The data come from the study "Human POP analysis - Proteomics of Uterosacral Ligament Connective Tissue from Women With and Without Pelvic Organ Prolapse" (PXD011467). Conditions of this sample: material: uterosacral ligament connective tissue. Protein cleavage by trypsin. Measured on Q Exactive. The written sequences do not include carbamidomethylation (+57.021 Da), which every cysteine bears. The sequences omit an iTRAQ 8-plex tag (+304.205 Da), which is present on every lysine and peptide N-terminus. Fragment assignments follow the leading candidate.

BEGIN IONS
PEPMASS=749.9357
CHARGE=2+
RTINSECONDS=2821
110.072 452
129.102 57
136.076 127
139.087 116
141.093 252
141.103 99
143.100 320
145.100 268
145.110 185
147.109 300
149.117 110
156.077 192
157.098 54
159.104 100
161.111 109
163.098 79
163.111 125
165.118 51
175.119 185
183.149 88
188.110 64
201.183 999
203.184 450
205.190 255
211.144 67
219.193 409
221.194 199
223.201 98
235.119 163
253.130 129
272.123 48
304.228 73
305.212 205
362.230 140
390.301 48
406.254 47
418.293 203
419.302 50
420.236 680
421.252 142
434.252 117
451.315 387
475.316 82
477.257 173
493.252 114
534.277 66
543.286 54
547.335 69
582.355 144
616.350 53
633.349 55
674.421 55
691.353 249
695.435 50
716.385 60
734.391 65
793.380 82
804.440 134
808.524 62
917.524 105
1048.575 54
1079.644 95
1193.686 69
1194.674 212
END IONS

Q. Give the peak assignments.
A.
451.315 y1 +K
582.355 y2 +M
695.435 y3 +L
808.524 y4 +L
1079.644 y7 +GVD
420.236 b1 +N[Deamidated]
477.257 b2 +G
691.353 b4 +VD
804.440 b5 +L
917.524 b6 +L
1048.575 b7 +M
272.123 internal GVD
305.212 whole tag

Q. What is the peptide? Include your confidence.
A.
* N[Deamidated]GVDLLMK [firm]

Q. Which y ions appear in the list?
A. y1, y2, y3, y4 and y7.

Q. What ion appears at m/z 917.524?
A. m/z 917.524 is assigned as b6, that is, the first 6 residues (NGVDLL), charge 1+.

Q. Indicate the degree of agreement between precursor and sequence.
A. Theory gives m/z 749.9416; the error is then -7.9 ppm.

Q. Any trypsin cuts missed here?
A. None were missed.